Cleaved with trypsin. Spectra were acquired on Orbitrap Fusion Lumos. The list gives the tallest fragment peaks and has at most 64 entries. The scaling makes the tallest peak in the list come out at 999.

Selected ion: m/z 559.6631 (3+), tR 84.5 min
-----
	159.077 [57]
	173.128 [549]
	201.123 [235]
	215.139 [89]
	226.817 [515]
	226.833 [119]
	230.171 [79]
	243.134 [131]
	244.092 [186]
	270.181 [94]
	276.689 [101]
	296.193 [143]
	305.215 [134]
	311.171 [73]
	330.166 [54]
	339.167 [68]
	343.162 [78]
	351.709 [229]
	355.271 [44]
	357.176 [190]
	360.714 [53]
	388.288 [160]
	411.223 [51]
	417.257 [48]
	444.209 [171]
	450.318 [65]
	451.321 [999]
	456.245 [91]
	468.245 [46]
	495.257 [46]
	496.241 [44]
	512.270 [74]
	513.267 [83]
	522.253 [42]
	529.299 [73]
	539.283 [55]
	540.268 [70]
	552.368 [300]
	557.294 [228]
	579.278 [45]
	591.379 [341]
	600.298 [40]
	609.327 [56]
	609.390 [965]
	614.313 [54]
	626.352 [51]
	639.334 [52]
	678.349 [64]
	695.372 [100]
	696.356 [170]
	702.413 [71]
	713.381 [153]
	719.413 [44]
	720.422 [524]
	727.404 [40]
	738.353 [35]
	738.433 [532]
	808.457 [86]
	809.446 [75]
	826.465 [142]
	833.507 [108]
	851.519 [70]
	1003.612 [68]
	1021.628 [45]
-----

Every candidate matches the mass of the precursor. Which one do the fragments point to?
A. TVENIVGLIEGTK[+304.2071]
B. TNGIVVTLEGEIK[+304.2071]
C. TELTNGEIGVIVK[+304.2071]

Option A. b and y ion matches: 13 for A, 1 for B and 1 for C.

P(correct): 99%
Peak assignments: 159.077: int. GT, 173.128: a2, 201.123: b2, 215.139: int. IE-CO, 243.134: int. IE, 244.092: int. EN, 270.181: int. IVG, 276.689: y2²⁺, 296.193: y3-H2O²⁺, 305.215: intact tag, 330.166: b3, 339.167: int. ENI-H2O, 343.162: int. VEN, 357.176: int. ENI, 360.714: y4-H2O²⁺, 417.257: y5-H2O²⁺, 444.209: b4, 451.321: y1, 456.245: int. VENI, 529.299: a5, 539.283: b5-H2O, 540.268: b5-NH3, 552.368: y2, 557.294: b5, 591.379: y3-H2O, 609.390: y3, 639.334: b6-NH3, 695.372: b7-H2O, 696.356: b7-NH3, 713.381: b7, 720.422: y4-H2O, 738.433: y4, 808.457: b8-H2O, 809.446: b8-NH3, 826.465: b8, 833.507: y5-H2O, 851.519: y5, 1003.612: y7-H2O, 1021.628: y7